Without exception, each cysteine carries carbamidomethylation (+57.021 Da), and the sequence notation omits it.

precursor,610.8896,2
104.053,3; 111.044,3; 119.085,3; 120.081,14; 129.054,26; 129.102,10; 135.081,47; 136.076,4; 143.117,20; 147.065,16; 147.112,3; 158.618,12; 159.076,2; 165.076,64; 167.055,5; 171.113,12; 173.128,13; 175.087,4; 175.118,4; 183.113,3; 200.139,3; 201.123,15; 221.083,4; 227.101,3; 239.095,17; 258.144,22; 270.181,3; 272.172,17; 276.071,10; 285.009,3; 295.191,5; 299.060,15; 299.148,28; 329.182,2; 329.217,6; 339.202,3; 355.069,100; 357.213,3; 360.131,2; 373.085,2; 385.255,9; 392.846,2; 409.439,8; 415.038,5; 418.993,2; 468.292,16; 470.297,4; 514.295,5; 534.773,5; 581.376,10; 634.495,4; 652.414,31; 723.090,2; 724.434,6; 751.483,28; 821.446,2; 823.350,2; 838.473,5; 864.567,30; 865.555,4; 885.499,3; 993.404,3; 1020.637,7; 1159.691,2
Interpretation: SLGVLVALPVPR - almost certain, 99%
Elemental formula: C57H101N15O14; Theoretical neutral mass: 1219.7652 Da; Backbone bonds with an ion: 9 of 11; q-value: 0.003; Protein match: Rho guanine nucleotide exchange factor 10 (ARHGEF10, O15013); Species: Homo sapiens; Precursor neutral mass: 1219.765 Da
Fragment ions: 173.13 -> a2, 175.12 -> y1, 183.11 -> b2-H2O, 201.12 -> b2, 258.14 -> b3, 270.18 -> int. LGV, 272.17 -> y2, 329.22 -> a4, 339.20 -> b4-H2O, 357.21 -> b4, 468.29 -> y4, 470.30 -> b5, 581.38 -> y5, 652.41 -> y6, 751.48 -> y7, 864.57 -> y8

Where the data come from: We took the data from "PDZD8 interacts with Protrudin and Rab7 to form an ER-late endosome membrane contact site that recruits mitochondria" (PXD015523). Organism: Homo sapiens. Sample details: strain: HCT116; material: cells; treatment: DSP crosslinking; extract: immunoprecipitation, on-bead tryptic digest. Cleavage enzyme: trypsin. The instrument in this experiment was Q Exactive Plus. Fragment peaks have been charge-reduced to 1+ wherever their charge could be determined.